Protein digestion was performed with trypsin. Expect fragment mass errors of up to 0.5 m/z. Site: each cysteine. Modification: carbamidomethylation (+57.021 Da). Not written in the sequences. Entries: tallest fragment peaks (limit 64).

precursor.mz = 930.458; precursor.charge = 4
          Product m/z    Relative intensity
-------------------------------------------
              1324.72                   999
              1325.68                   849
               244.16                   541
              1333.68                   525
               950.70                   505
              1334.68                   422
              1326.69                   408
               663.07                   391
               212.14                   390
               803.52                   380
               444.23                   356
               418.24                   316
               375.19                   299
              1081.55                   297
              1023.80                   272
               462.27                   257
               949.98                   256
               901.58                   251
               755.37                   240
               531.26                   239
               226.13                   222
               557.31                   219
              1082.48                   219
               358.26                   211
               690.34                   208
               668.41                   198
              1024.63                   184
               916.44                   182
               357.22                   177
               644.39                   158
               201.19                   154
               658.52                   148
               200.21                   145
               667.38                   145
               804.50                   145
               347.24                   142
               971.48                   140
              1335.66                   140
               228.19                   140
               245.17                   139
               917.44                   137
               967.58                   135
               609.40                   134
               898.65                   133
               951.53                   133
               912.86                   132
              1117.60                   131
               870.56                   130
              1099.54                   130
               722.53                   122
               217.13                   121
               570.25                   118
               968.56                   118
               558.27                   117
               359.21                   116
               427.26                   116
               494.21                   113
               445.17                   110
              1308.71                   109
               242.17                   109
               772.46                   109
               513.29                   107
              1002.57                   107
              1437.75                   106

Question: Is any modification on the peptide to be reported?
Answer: The answer is no.

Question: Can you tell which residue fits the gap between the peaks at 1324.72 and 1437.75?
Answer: The gap comes to 113.03. The residue that fits is leucine or isoleucine (L/I), residue mass 113.08.

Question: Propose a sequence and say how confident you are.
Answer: SSNEILKETDTDIQVFPNYSIPQKTDSYFNPK
Confidence in the match: 99%

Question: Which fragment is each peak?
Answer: 1324.72 (y11) | 1325.68 (y11 isotope) | 244.16 (y2) | 1333.68 (b12) | 1334.68 (b12 isotope) | 663.07 (y11²⁺) | 418.24 (b4) | 1081.55 (y9-H2O) | 1023.80 (y17²⁺) | 949.98 (y16²⁺) | 901.58 (b8 or y15²⁺) | 755.37 (y6) | 531.26 (b5) | 1082.48 (y9-H2O isotope) | 358.26 (y3) | 668.41 (y5) | 644.39 (b6) | 667.38 (b12²⁺) | 971.48 (y8) | 1117.60 (b10) | 870.56 (y7) | 1099.54 (y9) | 772.46 (b7) | 513.29 (b5-H2O) | 1002.57 (b9) | 1437.75 (y12)